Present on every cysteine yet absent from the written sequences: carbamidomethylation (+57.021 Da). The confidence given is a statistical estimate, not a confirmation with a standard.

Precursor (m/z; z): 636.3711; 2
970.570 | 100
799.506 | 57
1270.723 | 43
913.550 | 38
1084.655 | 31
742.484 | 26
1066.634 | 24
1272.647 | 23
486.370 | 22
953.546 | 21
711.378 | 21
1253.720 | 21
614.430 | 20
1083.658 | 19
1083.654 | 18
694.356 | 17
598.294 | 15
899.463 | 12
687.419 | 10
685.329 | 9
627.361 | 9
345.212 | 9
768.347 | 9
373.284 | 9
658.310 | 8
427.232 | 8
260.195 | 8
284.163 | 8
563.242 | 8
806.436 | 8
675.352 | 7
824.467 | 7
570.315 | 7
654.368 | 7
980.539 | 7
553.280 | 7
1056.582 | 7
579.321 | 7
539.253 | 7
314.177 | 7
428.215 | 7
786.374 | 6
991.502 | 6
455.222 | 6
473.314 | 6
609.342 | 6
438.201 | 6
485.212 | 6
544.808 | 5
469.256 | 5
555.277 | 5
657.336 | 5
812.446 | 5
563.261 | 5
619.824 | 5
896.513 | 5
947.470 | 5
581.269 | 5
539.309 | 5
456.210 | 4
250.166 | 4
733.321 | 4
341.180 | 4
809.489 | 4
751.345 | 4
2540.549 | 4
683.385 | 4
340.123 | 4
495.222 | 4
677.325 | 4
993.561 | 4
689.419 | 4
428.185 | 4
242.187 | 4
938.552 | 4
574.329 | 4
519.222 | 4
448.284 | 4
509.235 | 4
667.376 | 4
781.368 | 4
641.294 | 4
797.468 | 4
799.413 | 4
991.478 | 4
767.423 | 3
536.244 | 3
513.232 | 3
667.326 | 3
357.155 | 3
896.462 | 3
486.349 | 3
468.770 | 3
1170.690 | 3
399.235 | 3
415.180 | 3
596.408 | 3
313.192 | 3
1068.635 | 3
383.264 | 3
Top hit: TSLGNGQQIILK
Confidence: high
Runners-up: none
Modifications: none
Theoretical neutral mass: 1270.7245 Da
Precursor error: +2.5 ppm
Matched intensity: 45%
Bonds covered: 10 of 11
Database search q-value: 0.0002
Precursor neutral mass: 1270.728 Da
Order not shown by the fragments: L11-K12
Annotation:
242.19  y2-18
260.20  y2
284.16  b3-18
341.18  b4-18
357.16  GNGQ internal
373.28  y3
427.23  GQQI internal
455.22  b5-18
456.21  b5-17
486.37  y4
513.23  b6-17
614.43  y5
627.36  p-18^2+
641.29  b7-17
658.31  b7
742.48  y6
786.37  b8
799.51  y7
896.51  y8-17
899.46  b9
913.55  y8
953.55  y9-17
970.57  y9
1066.63  y10-17
1083.65  y10
1170.69  y11

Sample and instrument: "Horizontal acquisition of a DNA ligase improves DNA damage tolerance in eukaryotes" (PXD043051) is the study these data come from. Sample from Adineta vaga. Sample details: material: whole animal soluble protein extract. Protein cleavage by trypsin. Acquisition instrument: timsTOF Pro.